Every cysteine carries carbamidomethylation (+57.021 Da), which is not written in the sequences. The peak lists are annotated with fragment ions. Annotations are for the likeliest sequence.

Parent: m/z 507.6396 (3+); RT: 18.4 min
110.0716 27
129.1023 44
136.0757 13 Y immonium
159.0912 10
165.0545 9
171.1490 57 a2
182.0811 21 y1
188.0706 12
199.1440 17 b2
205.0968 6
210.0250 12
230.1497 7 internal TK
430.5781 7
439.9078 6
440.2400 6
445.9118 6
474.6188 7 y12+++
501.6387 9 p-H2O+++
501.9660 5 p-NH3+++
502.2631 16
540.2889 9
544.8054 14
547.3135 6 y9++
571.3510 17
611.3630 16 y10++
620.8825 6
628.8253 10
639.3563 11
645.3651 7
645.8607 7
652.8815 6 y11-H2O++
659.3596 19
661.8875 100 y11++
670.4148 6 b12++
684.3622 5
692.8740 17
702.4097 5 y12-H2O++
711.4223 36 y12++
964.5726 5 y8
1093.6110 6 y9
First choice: VVTKEKEKKVGLY
Certainty: 0.99
Next best: -
Elemental formula: C70H121N17O20; Precursor error: -0.3 ppm; Share of listed intensity explained: 53%; Bonds covered: 6 of 12; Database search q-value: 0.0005; From protein: DDB1- and CUL4-associated factor 8 (DCAF8, Q5TAQ9); Position in protein: 323-335; Taxon: Homo sapiens; Neutral mass: 1519.897 Da; Residues the ladder does not order: K6-L12

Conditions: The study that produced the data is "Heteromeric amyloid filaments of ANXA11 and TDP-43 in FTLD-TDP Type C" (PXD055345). organism=Homo sapiens. Digestion enzyme: chymotrypsin. The peptide ions were fragmented by HCD; the mass spectrometer was Q Exactive Plus.